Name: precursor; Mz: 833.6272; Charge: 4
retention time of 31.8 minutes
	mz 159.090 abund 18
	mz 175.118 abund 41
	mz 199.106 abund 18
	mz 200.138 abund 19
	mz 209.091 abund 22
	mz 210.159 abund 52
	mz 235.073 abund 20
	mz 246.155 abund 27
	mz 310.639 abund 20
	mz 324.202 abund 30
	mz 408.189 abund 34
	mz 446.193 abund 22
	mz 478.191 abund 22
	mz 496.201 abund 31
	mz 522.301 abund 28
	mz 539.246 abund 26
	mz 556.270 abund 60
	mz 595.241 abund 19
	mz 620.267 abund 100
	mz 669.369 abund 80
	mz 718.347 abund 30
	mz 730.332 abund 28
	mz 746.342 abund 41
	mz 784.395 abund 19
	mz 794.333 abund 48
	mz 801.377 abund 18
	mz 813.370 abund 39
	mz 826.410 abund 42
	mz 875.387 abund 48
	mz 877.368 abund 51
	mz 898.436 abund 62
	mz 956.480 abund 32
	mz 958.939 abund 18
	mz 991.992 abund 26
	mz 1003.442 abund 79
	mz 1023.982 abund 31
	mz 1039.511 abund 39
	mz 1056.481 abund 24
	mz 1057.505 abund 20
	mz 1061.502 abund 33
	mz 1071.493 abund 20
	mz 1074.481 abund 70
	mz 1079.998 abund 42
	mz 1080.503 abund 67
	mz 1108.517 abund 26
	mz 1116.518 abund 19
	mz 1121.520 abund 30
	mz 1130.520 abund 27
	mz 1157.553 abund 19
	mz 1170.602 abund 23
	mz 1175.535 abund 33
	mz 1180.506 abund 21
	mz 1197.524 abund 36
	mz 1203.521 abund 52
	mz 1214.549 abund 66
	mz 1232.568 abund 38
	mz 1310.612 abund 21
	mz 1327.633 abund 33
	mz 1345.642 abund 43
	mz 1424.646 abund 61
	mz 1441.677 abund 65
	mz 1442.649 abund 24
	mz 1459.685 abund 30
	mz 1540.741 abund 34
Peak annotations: y5 (620.27); b9-H2O (1003.44); b10-H2O (1074.48); b19-NH3 2+ (1080.50); y5-CH4SO (556.27); b11-H2O (1203.52); y8-CH4SO (877.37); y7 (794.33); b8-H2O (875.39); b19-H2O 2+ (1080.00); b7-H2O (746.34); y3 (408.19); b5-H2O (496.20); y7-CH4SO (730.33); b20-H2O 2+ (1130.52); b2-H2O (209.09); y5 2+ (310.64); a2 (199.11); y28 4+ (801.38); b17-H2O 2+ (958.94)
Best candidate: EPATDLHEQAEPFTRPDLETIM(ox)SSPDNM(ox)K
ID confidence: 0.60
Close rivals: none

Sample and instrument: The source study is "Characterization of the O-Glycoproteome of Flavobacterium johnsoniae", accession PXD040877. Derived from Flavobacterium johnsoniae UW101. Digest: trypsin. Note that the instrument was Orbitrap Fusion Lumos.